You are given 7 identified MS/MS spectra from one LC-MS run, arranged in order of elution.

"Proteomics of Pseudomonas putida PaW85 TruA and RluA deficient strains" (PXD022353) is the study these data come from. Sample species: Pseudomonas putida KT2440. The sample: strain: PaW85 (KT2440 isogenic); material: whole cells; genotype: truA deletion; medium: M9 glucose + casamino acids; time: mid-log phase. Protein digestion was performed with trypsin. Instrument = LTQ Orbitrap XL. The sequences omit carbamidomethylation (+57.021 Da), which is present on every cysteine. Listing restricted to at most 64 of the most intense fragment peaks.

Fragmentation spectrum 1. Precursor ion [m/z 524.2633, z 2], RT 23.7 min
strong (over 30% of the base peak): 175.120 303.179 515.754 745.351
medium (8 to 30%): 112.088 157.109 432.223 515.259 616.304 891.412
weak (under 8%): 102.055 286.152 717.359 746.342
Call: RGSVSEEQR
P(correct): 99%
Lower-ranked matches: -
Theoretical neutral mass: 1046.5105 Da; Precursor mass error: +1.5 ppm; Backbone bonds with an ion: 4 of 8; Measured neutral mass: 1046.512 Da; Order taken from the database: G2-E6
Peak annotations:
| m/z | ion |
|---|---|
| 175.12 | y1+ |
| 303.18 | y2+ |
| 432.22 | y3+ |
| 891.41 | y8+ |
| 616.30 | b6+ |
| 745.35 | b7+ |
| 157.11 | y1-H2O+ |
| 286.15 | y2-NH3+ |
| 717.36 | a7+ |
| 515.26 | precursor-H2O++ |
| 515.75 | precursor-NH3++ |
| 102.06 | imm(E) |
| 112.09 | imm(R-NH3) |

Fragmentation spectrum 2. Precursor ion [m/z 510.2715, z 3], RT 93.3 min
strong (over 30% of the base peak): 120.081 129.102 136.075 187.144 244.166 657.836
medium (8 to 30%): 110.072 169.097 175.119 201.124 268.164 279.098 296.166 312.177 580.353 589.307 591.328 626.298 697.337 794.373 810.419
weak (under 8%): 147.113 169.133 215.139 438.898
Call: TLHRPFGEPTFAR
P(correct): 90%
Lower-ranked matches: -
Theoretical neutral mass: 1527.7946 Da; Precursor mass error: -1.3 ppm; Backbone bonds with an ion: 4 of 12; Measured neutral mass: 1527.793 Da; Order taken from the database: T1-L2, R4-E8, P9-A12
Peak annotations:
| m/z | ion |
|---|---|
| 175.12 | y1+ |
| 591.33 | y5+ |
| 296.17 | y5++ |
| 589.31 | y10++ |
| 657.84 | y11++ |
| 438.90 | y11+++ |
| 215.14 | b2+ |
| 187.14 | a2+ |
| 110.07 | imm(H) |
| 120.08 | imm(F) |

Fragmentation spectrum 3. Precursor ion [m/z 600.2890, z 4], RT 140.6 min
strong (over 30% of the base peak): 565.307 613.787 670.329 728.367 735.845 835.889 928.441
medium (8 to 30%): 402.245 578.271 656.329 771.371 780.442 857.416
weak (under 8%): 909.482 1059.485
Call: CRADEGRVPNALMAEYYVQR
P(correct): 90%
Lower-ranked matches: -
Theoretical neutral mass: 2397.1318 Da; Precursor mass error: -2.0 ppm; Backbone bonds with an ion: 8 of 19; Measured neutral mass: 2397.127 Da; Order taken from the database: C1-N10, V18-R20
Peak annotations:
| m/z | ion |
|---|---|
| 402.25 | y3+ |
| 565.31 | y4+ |
| 728.37 | y5+ |
| 857.42 | y6+ |
| 928.44 | y7+ |
| 1059.49 | y8+ |
| 578.27 | b10++ |
| 613.79 | b11++ |
| 670.33 | b12++ |
| 735.85 | b13++ |
| 771.37 | b14++ |
| 835.89 | b15++ |

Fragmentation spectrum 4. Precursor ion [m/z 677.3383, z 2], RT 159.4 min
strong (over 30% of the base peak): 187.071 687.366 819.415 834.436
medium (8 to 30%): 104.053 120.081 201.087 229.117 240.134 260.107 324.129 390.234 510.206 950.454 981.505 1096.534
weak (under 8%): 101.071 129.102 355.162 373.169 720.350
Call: GSIDFFPAEGVSK
P(correct): 90%
Lower-ranked matches: -
Theoretical neutral mass: 1352.6612 Da; Precursor mass error: +0.6 ppm; Backbone bonds with an ion: 5 of 12; Measured neutral mass: 1352.662 Da; Order taken from the database: G1-I3, P7-E9, G10-K13
Peak annotations:
| m/z | ion |
|---|---|
| 390.23 | y4+ |
| 687.37 | y7+ |
| 834.44 | y8+ |
| 981.51 | y9+ |
| 1096.53 | y10+ |
| 373.17 | b4+ |
| 129.10 | y1-H2O+ |
| 240.13 | b3-H2O+ |
| 355.16 | b4-H2O+ |
| 187.07 | internal EG |
| 201.09 | internal AE |
| 229.12 | internal ID |
| 120.08 | imm(F) |

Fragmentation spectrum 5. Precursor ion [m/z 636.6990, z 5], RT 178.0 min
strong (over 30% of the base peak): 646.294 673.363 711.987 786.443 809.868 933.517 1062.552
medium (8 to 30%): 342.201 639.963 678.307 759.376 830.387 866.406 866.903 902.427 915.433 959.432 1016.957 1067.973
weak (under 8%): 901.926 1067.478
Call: NRYPDLSSLTDDALEQHWHAFGHQEGR
P(correct): 90%
Lower-ranked matches: -
Theoretical neutral mass: 3178.4605 Da; Precursor mass error: -0.6 ppm; Backbone bonds with an ion: 9 of 26; Measured neutral mass: 3178.459 Da; Order taken from the database: N1-D5, S7-L9, E15-A20, F21-R27
Peak annotations:
| m/z | ion |
|---|---|
| 830.39 | y7+ |
| 809.87 | y13++ |
| 866.41 | y14++ |
| 901.93 | y15++ |
| 959.43 | y16++ |
| 639.96 | y16+++ |
| 1016.96 | y17++ |
| 678.31 | y17+++ |
| 1067.48 | y18++ |
| 711.99 | y18+++ |
| 646.29 | b5+ |
| 759.38 | b6+ |
| 915.43 | b8-H2O+ |
| 866.90 | y14++ M+1 |

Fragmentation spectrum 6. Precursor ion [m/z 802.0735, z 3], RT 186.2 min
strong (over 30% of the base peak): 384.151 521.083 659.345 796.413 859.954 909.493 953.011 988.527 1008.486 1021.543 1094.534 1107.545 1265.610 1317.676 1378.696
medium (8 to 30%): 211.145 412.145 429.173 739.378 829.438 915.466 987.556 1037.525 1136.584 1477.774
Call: AGDNAASVQLVLEDGSLFKQEGR
P(correct): 90%
Lower-ranked matches: -
Theoretical neutral mass: 2403.2030 Da; Precursor mass error: -1.8 ppm; Backbone bonds with an ion: 9 of 22; Measured neutral mass: 2403.199 Da; Order taken from the database: A1-A5, Q9-L10, G15-R23
Peak annotations:
| m/z | ion |
|---|---|
| 1021.54 | y9+ |
| 1136.58 | y10+ |
| 1265.61 | y11+ |
| 1378.70 | y12+ |
| 1477.77 | y13+ |
| 739.38 | y13++ |
| 859.95 | y15++ |
| 909.49 | y16++ |
| 953.01 | y17++ |
| 988.53 | y18++ |
| 429.17 | b5+ |
| 412.15 | b5-NH3+ |

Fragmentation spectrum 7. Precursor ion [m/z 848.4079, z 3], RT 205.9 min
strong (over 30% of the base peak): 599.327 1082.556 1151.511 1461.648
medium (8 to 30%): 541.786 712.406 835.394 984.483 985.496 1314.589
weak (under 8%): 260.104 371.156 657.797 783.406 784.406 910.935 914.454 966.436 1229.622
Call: RSDLESFMGQYFPASDIPQQAR
P(correct): 90%
Lower-ranked matches: -
Theoretical neutral mass: 2542.1911 Da; Precursor mass error: +4.2 ppm; Backbone bonds with an ion: 9 of 21; Measured neutral mass: 2542.202 Da; Order taken from the database: R1-F7, G9-Q10, S15-D16, P18-R22
Peak annotations:
| m/z | ion |
|---|---|
| 599.33 | y5+ |
| 712.41 | y6+ |
| 914.45 | y8+ |
| 985.50 | y9+ |
| 1082.56 | y10+ |
| 541.79 | y10++ |
| 1229.62 | y11+ |
| 835.39 | b7+ |
| 966.44 | b8+ |
| 1151.51 | b10+ |
| 1314.59 | b11+ |
| 657.80 | b11++ |
| 1461.65 | b12+ |
| 371.16 | internal PASD |